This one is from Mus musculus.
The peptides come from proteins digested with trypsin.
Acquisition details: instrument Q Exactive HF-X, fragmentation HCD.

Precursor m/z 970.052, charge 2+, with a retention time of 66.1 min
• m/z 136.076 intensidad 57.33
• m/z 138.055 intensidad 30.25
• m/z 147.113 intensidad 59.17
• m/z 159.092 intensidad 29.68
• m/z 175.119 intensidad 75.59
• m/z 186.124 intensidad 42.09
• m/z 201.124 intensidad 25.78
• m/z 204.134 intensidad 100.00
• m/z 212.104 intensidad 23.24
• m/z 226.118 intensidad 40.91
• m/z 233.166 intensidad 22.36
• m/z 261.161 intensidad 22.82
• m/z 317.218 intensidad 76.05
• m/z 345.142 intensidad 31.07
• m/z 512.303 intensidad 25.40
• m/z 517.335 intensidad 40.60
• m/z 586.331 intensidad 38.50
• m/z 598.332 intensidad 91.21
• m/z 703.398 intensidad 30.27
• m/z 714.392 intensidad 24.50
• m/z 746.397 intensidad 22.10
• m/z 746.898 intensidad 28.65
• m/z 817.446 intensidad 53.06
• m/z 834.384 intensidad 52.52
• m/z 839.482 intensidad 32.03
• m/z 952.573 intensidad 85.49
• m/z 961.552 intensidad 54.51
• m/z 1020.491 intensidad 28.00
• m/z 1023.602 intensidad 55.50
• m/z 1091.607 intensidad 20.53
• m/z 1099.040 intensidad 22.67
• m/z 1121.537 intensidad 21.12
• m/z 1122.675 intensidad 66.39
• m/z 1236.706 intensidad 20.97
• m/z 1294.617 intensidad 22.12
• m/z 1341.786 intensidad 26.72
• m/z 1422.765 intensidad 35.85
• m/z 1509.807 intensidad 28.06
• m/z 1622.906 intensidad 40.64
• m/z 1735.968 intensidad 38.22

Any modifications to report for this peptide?
No, none.

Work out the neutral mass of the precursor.
A neutral mass of 1938.089 Da follows from (m/z − 1.00728) × 2.

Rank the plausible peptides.
LRVNDQLIAVNGESLLGK
Est. probability: 99%

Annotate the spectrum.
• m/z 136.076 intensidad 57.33 none
• m/z 138.055 intensidad 30.25 none
• m/z 147.113 intensidad 59.17 y1
• m/z 159.092 intensidad 29.68 none
• m/z 175.119 intensidad 75.59 none
• m/z 186.124 intensidad 42.09 y2-H2O
• m/z 201.124 intensidad 25.78 internal-SL
• m/z 204.134 intensidad 100.00 y2
• m/z 212.104 intensidad 23.24 none
• m/z 226.118 intensidad 40.91 none
• m/z 233.166 intensidad 22.36 none
• m/z 261.161 intensidad 22.82 none
• m/z 317.218 intensidad 76.05 y3
• m/z 345.142 intensidad 31.07 none
• m/z 512.303 intensidad 25.40 b9^2
• m/z 517.335 intensidad 40.60 y5
• m/z 586.331 intensidad 38.50 none
• m/z 598.332 intensidad 91.21 b5
• m/z 703.398 intensidad 30.27 y7
• m/z 714.392 intensidad 24.50 none
• m/z 746.397 intensidad 22.10 b14-H2O^2
• m/z 746.898 intensidad 28.65 b14-NH3^2
• m/z 817.446 intensidad 53.06 y8
• m/z 834.384 intensidad 52.52 none
• m/z 839.482 intensidad 32.03 b7
• m/z 952.573 intensidad 85.49 b8
• m/z 961.552 intensidad 54.51 precursor-NH3^2
• m/z 1020.491 intensidad 28.00 none
• m/z 1023.602 intensidad 55.50 b9
• m/z 1091.607 intensidad 20.53 none
• m/z 1099.040 intensidad 22.67 none
• m/z 1121.537 intensidad 21.12 none
• m/z 1122.675 intensidad 66.39 b10
• m/z 1236.706 intensidad 20.97 b11
• m/z 1294.617 intensidad 22.12 none
• m/z 1341.786 intensidad 26.72 y13
• m/z 1422.765 intensidad 35.85 b13
• m/z 1509.807 intensidad 28.06 b14
• m/z 1622.906 intensidad 40.64 b15
• m/z 1735.968 intensidad 38.22 b16

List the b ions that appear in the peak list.
b5, b7, b8, b9, b10, b11, b13, b14, b15 and b16.

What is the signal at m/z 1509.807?
Assignment for m/z 1509.807: b14, i.e. the first 14 residues (LRVNDQLIAVNGES), charge 1+.